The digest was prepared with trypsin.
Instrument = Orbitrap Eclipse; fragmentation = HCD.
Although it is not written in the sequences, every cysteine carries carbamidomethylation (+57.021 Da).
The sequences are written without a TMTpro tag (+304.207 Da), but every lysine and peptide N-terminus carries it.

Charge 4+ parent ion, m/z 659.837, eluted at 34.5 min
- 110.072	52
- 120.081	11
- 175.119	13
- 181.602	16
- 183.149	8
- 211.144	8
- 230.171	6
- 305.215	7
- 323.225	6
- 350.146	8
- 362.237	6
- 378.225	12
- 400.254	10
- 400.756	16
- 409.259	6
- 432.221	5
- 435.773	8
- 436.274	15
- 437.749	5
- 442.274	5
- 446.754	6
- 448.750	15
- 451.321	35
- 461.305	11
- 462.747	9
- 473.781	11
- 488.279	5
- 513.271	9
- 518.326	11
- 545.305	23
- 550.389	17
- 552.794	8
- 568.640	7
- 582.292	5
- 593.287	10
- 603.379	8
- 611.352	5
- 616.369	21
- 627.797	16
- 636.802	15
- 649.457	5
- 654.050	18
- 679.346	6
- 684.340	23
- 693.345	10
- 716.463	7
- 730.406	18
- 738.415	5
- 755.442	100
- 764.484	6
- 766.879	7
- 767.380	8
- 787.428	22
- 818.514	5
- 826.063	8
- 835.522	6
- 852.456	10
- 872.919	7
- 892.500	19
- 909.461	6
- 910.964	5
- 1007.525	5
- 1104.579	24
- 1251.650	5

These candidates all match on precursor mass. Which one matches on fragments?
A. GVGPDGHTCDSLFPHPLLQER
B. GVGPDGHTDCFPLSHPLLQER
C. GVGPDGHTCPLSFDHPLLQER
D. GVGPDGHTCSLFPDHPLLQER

The answer is D.

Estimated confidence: 0.99
Annotated peaks: 110.072 [imm H], 120.081 [imm F], 175.119 [y1+], 183.149 [int PL-CO], 211.144 [int PL], 305.215 [intact tag], 350.146 [int PDH], 362.237 [b1+], 378.225 [y6++], 432.221 [y3+], 437.749 [y7-H2O++], 446.754 [y7++], 461.305 [b2+], 462.747 [b7++], 513.271 [b8++], 518.326 [b3+], 545.305 [y4+], 552.794 [y9++], 593.287 [b9++], 627.797 [b10-H2O++], 636.802 [b10++], 684.340 [b11-H2O++], 693.345 [b11++], 730.406 [b5+], 738.415 [y6-NH3+], 755.442 [y6+], 766.879 [b12++], 767.380 [b12++ iso1], 787.428 [b6+], 872.919 [b14++], 892.500 [y7+], 1007.525 [y8+], 1104.579 [y9+], 1251.650 [y10+]